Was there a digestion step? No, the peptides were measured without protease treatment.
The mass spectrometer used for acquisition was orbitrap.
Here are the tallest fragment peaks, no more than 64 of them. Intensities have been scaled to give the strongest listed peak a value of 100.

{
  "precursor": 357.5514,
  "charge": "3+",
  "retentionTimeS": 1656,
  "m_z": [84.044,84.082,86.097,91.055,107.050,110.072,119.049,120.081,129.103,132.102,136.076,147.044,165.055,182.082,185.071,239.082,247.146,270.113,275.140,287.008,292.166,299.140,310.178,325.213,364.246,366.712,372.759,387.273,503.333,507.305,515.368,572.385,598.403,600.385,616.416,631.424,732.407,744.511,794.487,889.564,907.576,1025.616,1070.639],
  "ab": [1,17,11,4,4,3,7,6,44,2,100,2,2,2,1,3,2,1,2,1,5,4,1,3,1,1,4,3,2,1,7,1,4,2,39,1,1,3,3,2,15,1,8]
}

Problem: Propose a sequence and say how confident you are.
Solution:
  YYKTKRVL 99%

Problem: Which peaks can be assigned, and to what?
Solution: 132.102 (y1+), 387.273 (y3+), 515.368 (y4+), 616.416 (y5+), 744.511 (y6+), 372.759 (y6++), 907.576 (y7+), 598.403 (y5-H2O+), 364.246 (y6-NH3++), 889.564 (y7-H2O+), 299.140 (a2+), 1070.639 (parent+), 292.166 (internal YK), 84.082 (K-NH3 immonium), 86.097 (L/I immonium), 136.076 (Y immonium)

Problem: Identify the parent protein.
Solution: Small ribosomal subunit protein uS15 (RPS13, P62277), residues 128 to 135.

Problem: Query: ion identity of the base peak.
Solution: m/z 136.076 is Y immonium: the immonium ion of tyrosine.

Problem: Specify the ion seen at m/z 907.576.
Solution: The m/z 907.576 peak is y7+, meaning the last 7 residues (YKTKRVL), charge 1+.